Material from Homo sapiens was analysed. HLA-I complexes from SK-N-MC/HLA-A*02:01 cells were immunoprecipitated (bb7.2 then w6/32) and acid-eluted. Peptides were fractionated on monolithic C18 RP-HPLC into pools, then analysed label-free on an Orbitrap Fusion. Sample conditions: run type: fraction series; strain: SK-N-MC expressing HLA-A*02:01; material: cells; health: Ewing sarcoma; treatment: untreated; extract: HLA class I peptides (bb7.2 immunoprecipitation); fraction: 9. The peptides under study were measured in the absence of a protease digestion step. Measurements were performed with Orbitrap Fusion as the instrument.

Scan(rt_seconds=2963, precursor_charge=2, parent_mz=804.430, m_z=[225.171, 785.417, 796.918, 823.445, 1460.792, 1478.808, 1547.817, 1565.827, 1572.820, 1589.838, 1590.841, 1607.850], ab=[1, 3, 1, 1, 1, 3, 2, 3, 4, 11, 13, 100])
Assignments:
823.445  y6
785.417  b7
1460.792  b12
1607.850  precursor
Best match: RLAELSDYRRLSE, tentative
Neutral mass: 1606.845 Da